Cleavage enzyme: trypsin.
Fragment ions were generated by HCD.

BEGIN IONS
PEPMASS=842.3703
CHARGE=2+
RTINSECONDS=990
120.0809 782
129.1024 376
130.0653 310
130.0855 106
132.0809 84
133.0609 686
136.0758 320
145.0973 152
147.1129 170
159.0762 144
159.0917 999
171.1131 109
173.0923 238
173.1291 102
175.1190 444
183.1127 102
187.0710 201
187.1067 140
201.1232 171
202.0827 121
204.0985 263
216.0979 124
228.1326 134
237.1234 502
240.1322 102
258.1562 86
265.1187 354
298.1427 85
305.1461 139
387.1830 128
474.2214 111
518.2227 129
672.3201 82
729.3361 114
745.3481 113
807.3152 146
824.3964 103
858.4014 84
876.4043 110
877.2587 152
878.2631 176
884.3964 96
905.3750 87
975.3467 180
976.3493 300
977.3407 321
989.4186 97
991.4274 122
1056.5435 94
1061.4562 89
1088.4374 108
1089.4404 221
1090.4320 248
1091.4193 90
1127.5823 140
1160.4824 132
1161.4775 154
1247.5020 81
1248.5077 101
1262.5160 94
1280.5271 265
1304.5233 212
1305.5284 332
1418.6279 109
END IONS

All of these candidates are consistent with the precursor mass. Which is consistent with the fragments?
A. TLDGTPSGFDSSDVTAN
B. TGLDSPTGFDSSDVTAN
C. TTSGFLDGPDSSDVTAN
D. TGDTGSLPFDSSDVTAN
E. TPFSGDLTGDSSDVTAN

The answer is TGLDSPTGFDSSDVTAN, option B. b and y ions with a match: 9 for A, 11 for B, 7 for C, 8 for D and 6 for E.

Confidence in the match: confident, 99%
Interpreted peaks: [(133.0609, "y1"), (204.0985, "y2"), (305.1461, "y3"), (159.0762, "b2"), (387.1830, "b4"), (474.2214, "b5"), (672.3201, "b7"), (729.3361, "b8"), (876.4043, "b9"), (991.4274, "b10"), (1280.5271, "b13"), (187.0710, "y2-NH3"), (858.4014, "b9-H2O"), (1262.5160, "b13-H2O"), (518.2227, "internal PTGFD"), (120.0809, "F immonium")]